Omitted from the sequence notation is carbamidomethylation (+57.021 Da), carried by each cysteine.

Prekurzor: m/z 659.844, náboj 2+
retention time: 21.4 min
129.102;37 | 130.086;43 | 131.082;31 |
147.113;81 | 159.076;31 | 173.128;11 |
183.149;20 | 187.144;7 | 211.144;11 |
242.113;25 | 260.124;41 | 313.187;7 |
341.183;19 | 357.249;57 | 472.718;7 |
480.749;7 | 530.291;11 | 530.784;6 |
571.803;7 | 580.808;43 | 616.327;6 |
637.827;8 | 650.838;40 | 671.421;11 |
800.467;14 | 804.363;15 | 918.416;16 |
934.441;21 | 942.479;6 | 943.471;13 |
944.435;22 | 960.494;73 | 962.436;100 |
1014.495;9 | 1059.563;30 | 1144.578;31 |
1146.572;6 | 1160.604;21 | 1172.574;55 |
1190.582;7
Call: SATVCERGTPIK - 0.99
Modifications: only the fixed ones; Elemental formula: C54H95N17O19S; Intensity explained: 91%; Cleavages seen: 9 of 11; Neutral mass: 1317.673 Da; Stretches of unproven order: G8-T9, P10-I11
Peak assignments:
m/z 129.102: y1-H2O
m/z 130.086: y1-NH3
m/z 131.082: a2
m/z 147.113: y1
m/z 159.076: b2
m/z 183.149: int(PI-CO)
m/z 211.144: int(PI)
m/z 242.113: b3-H2O
m/z 260.124: b3
m/z 341.183: b4-H2O
m/z 357.249: y3
m/z 472.718: b9-H2O 2+
m/z 480.749: y8 2+
m/z 571.803: y10-H2O 2+
m/z 580.808: y10 2+
m/z 616.327: y11 2+
m/z 650.838: parent-H2O 2+
m/z 671.421: y6
m/z 800.467: y7
m/z 804.363: b7
m/z 934.441: a9
m/z 942.479: y8-H2O
m/z 943.471: y8-NH3
m/z 944.435: b9-H2O
m/z 960.494: y8
m/z 962.436: b9
m/z 1059.563: y9
m/z 1144.578: a11
m/z 1160.604: y10
m/z 1172.574: b11

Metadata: Sample organism: Homo sapiens. Recorded for this sample: strain: U2OS; treatment: untreated; time: 0 h; extract: His10-SUMO-2 conjugate purification (denaturing). Protein cleavage by trypsin. Frag. method: HCD.